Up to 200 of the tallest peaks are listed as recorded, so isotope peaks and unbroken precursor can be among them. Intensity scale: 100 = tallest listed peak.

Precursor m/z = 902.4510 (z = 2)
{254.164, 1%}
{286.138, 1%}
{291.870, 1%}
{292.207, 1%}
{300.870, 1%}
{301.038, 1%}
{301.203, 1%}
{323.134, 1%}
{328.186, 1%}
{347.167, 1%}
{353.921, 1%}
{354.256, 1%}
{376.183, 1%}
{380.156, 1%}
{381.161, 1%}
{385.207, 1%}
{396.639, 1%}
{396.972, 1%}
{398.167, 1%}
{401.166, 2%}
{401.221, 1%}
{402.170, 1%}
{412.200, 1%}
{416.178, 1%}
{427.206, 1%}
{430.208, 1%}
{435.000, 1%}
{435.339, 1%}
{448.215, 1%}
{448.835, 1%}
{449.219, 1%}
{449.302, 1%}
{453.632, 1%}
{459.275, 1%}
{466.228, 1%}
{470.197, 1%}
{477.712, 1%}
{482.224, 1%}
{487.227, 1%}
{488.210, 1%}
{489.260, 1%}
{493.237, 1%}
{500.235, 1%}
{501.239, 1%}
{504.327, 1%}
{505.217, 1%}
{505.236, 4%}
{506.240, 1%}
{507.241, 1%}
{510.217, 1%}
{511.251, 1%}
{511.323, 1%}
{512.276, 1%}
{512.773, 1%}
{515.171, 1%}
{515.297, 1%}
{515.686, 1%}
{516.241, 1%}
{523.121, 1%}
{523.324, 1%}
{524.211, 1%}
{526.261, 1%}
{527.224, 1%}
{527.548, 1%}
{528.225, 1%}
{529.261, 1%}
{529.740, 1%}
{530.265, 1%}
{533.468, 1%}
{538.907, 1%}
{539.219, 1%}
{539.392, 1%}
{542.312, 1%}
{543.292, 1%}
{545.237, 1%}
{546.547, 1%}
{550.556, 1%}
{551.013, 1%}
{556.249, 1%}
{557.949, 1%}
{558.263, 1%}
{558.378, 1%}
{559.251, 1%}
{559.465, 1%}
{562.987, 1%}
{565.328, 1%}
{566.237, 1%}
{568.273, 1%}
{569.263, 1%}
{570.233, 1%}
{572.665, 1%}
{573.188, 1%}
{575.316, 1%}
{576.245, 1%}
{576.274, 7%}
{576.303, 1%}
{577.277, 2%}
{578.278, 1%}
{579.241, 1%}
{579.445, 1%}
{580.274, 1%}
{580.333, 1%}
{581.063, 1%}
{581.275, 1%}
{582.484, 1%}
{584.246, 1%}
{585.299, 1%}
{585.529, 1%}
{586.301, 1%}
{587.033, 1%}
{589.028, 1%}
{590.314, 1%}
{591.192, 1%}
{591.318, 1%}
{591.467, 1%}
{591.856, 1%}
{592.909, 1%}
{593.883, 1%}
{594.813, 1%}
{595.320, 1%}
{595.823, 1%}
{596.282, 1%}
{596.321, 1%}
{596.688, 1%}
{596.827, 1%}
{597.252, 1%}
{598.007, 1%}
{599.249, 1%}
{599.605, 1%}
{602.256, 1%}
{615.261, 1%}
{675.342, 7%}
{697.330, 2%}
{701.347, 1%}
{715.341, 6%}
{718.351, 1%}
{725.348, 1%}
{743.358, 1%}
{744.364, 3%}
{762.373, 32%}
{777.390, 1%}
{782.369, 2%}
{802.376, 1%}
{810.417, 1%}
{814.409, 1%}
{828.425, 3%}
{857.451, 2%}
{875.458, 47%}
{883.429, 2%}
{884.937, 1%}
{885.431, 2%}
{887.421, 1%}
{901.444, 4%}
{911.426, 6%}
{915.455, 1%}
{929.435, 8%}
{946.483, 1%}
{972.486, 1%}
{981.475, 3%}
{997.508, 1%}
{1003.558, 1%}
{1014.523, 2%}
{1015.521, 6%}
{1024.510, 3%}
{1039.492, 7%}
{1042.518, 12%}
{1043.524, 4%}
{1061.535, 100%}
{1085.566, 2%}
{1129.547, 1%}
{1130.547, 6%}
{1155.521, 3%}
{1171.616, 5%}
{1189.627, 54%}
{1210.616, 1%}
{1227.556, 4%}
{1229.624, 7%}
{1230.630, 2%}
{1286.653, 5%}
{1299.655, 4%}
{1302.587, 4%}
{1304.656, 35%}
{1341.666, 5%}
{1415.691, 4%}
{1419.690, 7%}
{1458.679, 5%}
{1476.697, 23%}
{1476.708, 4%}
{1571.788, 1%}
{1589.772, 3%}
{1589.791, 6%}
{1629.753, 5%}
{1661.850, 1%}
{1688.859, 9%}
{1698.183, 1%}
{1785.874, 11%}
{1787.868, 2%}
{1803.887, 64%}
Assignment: DVIGDDKWLSVAGTGDR
Probability: 99%
Chemical formula: C77H122N22O28
Matched intensity: 76%
Bond coverage: 14 of 16
Residues whose order the peaks leave open: G15-R17
Identified fragments: 1061.54 [y10], 1803.89 [prec], 1189.63 [y11], 875.46 [y9], 1304.66 [y12], 762.37 [y8], 1042.52 [b9], 1688.86 [y16], 929.44 [b8], 576.27 [y6], 675.34 [y7], 1419.69 [y13], 1589.79 [y15], 911.43 [b8-18], 1286.65 [y12-18], 1171.62 [y11-18], 1043.52 [b9 M+1], 901.44 [a8], 1299.66 [b12], 1476.71 [y14], 505.24 [y5], 1024.51 [b9-18], 744.36 [y8-18], 857.45 [y9-18], 1014.52 [a9], 577.28 [y6 M+1], 401.17 [int IGDD], 1210.62 [b11-18], 1129.55 [b10], 743.36 [b7], 615.26 [b6], 1571.79 [y15-18], 595.32 [y11^2], 725.35 [b7-18], 506.24 [y5 M+1], 595.82 [y11^2 M+1], 500.24 [b5], 701.35 [y13-18^2], 448.22 [y4], 578.28 [y6 M+2], 597.25 [b6-18], 402.17 [int IGDD M+1], 559.25 [y6-17], 416.18 [int GDDK], 328.19 [b3], 558.26 [y6-18], 543.29 [int DKWL], 347.17 [y3], 487.23 [y5-18], 596.32 [y11^2 M+2], 385.21 [b4], 596.83 [y11^2 M+3], 430.21 [y4-18], 545.24 [int DDKW], 482.22 [b5-18], 507.24 [y5 M+2], 501.24 [b5 M+1], 488.21 [y5-17], 286.14 [int IGD], 515.30 [int KWLS], 449.22 [y4 M+1]

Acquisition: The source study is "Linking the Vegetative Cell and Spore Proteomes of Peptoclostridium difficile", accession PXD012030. Species: Clostridioides difficile 630. Bead-beating lysis, reduction/alkylation, Lys-C/trypsin digestion, C18 desalting, ZIC-HILIC fractionation into 10 fractions; nanoLC C18 (120 min gradient) on Apex Ultra 7 T FT-ICR, data-dependent MS/MS; 15N metabolic labelling of vegetative cells. Sample conditions: strain: 630; method: 15N metabolic labelling; ZIC-HILIC fractionation; nanoLC FT-ICR MS/MS. Proteolysis was carried out with trypsin.